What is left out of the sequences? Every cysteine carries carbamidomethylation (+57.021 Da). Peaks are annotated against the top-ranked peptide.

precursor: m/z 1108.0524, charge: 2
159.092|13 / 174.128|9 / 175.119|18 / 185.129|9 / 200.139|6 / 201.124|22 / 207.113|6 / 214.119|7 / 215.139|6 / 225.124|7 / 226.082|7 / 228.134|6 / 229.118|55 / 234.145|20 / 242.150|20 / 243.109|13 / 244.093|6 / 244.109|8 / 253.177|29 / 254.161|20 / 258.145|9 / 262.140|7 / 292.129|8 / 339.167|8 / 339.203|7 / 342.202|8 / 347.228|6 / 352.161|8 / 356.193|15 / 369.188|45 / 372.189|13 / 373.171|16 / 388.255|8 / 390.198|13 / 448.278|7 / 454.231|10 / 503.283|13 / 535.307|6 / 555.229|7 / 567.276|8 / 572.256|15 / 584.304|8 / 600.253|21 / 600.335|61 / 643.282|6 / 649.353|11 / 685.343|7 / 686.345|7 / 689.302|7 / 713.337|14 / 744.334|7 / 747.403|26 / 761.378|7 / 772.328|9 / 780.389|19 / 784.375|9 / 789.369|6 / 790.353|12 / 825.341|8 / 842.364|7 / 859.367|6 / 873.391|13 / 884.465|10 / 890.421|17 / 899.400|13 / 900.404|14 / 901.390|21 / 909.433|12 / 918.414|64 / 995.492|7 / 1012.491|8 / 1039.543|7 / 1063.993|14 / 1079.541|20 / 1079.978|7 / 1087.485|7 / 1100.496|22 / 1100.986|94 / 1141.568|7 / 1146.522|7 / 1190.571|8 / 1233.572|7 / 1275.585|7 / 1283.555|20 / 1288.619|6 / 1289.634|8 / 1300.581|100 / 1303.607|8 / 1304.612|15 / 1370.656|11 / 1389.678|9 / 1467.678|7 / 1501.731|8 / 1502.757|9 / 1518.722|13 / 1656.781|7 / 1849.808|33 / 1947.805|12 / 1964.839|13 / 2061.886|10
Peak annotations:
262.140 y2+ +DK
390.198 y3+ +Q
503.283 y4+ +I
600.335 y5+ +P
747.403 y6+ +F
884.465 y7+ +H
1141.568 y9+ +EQ
1389.678 y11+ +TF
1518.722 y12+ +E
229.118 b2+ +VE
342.202 b3+ +I
584.304 b5+ +QN
372.189 y3-H2O+
373.171 y3-NH3+
995.492 y8-NH3+
686.345 y11-H2O++
567.276 b5-NH3+
201.124 a2+
339.203 internal PIQ
356.193 internal IQN
454.231 internal PIQD
Putative IDs:
1) VEIQNIETFEQHFPIQDK 0.99
Chemical formula: C100H151N25O32; Precursor error: -2.5 ppm; Share of listed intensity explained: 23%; Bond coverage: 12 of 17; Protein: Alpha-acetolactate decarboxylase (GO941_08380, A0A6B0CL40); Position in protein: 131-148; Organism: Staphylococcus aureus; Neutral mass: 2214.090 Da; Residues whose order the peaks leave open: V1-E2, Q4-N5, T8-F9, E10-Q11, D17-K18

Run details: This sample is of Staphylococcus aureus origin. Sample details: strain: SA191REV (sequence type 239); material: cells; medium: LB. The enzyme used for digestion was trypsin. Recorded on Q Exactive HF.